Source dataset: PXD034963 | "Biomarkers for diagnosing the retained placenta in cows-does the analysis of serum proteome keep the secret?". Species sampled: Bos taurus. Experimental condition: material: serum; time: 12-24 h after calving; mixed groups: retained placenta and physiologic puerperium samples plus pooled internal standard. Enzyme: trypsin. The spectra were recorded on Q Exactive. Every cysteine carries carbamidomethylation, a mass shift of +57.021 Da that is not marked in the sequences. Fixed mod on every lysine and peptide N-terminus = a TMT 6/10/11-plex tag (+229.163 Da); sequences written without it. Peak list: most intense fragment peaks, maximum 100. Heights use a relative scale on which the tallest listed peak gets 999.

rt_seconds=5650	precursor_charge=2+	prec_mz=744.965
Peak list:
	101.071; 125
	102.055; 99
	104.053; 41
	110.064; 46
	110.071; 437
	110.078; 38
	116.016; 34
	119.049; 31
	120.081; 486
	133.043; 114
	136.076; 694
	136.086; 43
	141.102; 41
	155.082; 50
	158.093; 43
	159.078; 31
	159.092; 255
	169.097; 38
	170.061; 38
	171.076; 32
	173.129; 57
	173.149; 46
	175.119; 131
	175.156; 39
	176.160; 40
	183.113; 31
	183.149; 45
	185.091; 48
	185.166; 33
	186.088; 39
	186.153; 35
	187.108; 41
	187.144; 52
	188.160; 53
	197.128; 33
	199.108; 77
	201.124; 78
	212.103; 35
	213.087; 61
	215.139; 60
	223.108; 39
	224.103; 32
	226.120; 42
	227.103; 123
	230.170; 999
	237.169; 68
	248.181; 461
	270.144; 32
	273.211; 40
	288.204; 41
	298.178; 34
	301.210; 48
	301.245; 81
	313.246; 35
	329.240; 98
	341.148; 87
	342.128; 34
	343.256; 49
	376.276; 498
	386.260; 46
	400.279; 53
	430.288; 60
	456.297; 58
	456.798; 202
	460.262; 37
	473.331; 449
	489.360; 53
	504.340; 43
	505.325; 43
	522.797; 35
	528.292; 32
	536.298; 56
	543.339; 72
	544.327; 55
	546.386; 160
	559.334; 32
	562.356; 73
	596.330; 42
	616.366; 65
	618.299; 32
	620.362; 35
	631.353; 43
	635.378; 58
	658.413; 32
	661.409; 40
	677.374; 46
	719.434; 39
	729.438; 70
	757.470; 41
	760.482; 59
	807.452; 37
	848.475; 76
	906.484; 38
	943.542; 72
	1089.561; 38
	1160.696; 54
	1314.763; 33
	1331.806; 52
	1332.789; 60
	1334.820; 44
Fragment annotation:
  230.170 whole tag
  376.276 y1
  159.092 imm(W)
  546.386 y3
  329.240 b1
  301.245 a1
  943.542 b6
  729.438 b4
  616.366 b3
  430.288 b2
  760.482 y5
  1160.696 y8
  489.360 y2
  661.409 y4
Suggested sequence: VTWLVDGLK (99%)
Explained intensity: 28%
Cleavages seen: 8 of 8
Species: Bos taurus
Measured neutral mass: 1487.915 Da
Order not fixed by the main ion series: none